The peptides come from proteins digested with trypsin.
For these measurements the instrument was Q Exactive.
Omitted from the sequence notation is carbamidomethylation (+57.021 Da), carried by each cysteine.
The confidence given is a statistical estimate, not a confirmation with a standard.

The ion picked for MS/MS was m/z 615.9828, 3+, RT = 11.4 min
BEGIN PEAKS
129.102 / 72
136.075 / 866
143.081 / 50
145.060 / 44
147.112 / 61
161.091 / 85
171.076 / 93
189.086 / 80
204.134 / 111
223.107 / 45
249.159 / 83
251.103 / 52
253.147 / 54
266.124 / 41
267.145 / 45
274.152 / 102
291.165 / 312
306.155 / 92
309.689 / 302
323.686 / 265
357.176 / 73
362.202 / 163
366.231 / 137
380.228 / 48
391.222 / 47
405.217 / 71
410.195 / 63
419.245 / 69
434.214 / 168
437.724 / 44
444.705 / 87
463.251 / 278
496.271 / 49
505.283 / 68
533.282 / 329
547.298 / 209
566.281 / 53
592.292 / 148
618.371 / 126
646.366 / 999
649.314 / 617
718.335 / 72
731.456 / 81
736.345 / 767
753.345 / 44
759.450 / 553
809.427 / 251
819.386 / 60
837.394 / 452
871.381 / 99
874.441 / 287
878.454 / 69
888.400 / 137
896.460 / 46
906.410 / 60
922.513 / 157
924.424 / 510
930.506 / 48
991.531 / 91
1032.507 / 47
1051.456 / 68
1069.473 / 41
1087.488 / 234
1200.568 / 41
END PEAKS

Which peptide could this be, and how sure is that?
IPAHQVLYSTSGETASGK (firm, 99%)

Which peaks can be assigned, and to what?
147.112: y1 +K
204.134: y2 +G
291.165: y3 +S
362.202: y4 +A
463.251: y5 +T
592.292: y6 +E
649.314: y7 +G
736.345: y8 +S
837.394: y9 +T
924.424: y10 +S
1087.488: y11 +Y
1200.568: y12 +L
547.298: b5
274.152: b5^2
646.366: b6 +V
323.686: b6^2
759.450: b7 +L
380.228: b7^2
922.513: b8 +Y
129.102: y1-H2O
718.335: y8-H2O
819.386: y9-H2O
410.195: y9-H2O^2
906.410: y10-H2O
1069.473: y11-H2O
991.531: b9-H2O
496.271: b9-H2O^2
618.371: a6
731.456: a7
145.060: int. SG
161.091: int. ST-CO
171.076: int. ST-H2O
189.086: int. ST
223.107: int. YS-CO
251.103: int. YS
266.124: int. HQ
306.155: int. PAH
434.214: int. PAHQ
533.282: int. PAHQV
136.075: immonium Y